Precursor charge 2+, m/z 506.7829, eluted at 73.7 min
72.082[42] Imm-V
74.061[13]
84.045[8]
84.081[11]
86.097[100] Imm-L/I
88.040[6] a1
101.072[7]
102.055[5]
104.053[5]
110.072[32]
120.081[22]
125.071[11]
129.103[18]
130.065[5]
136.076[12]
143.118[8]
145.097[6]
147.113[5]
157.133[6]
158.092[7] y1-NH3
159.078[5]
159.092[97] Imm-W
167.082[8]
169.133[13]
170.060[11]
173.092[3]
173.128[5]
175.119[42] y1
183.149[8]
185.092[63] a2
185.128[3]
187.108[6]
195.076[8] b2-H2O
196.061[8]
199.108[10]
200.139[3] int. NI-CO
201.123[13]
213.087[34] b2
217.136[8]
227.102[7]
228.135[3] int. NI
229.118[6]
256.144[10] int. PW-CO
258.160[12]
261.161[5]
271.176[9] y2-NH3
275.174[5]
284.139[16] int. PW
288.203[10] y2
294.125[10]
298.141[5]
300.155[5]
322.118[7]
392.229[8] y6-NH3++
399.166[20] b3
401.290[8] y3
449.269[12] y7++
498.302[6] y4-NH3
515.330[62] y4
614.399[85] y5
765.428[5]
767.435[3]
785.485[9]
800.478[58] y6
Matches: {"DPWVNILR": "secure"}
Elemental formula: C47H73N13O12
Theoretical neutral mass: 1011.5502 Da
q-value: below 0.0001
Taxon: Myxococcus xanthus
Precursor neutral mass: 1011.551 Da

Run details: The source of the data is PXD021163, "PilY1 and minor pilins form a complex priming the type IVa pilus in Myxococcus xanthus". Material from Myxococcus xanthus DK 1622 was analysed. The sample: strain: DK1622 derivative. The protein sample was treated with trypsin for digestion. Analysis was carried out on Q Exactive.